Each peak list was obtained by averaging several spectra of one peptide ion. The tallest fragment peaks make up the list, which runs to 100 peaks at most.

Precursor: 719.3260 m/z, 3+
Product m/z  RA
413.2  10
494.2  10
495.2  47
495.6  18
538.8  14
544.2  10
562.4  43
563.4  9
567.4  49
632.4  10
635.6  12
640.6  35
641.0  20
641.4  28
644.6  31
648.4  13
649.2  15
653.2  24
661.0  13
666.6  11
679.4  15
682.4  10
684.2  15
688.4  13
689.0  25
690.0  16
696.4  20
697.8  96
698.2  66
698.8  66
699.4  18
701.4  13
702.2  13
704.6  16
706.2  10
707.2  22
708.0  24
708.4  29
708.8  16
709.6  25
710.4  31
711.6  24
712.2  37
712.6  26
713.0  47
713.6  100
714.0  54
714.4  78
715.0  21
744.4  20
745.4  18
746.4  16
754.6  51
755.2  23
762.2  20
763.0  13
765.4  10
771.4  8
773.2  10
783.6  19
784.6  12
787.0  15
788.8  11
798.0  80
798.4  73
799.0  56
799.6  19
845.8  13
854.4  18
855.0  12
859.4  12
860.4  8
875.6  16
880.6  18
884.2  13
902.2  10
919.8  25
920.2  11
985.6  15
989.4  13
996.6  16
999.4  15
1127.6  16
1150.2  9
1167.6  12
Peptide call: GMEMLSINFGSPSAQEDSQK [90%]
Chemical formula: C89H142N24O34S2
Theoretical neutral mass: 2154.9562 Da
Explained intensity: 32%
Bond coverage: 10 of 19
Labelled peaks: 495.2 -> y9++; 538.8 -> y10++; 544.2 -> b5-H2O; 562.4 -> b5; 563.4 -> b5 isotope; 567.4 -> y11++; 640.6 -> y12++; 649.2 -> b6; 697.8 -> y13++; 712.2 -> b14++; 713.6 -> p-H2O+++; 754.6 -> y14++; 798.0 -> y15++; 854.4 -> y16++; 859.4 -> b8-NH3; 860.4 -> b8-NH3 isotope; 920.2 -> y17++; 989.4 -> y9; 1167.6 -> b11

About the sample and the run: The sample analysed here came from Danio rerio. The data were collected using CID fragmentation. MS2 resolution: low (0.5 m/z tolerance).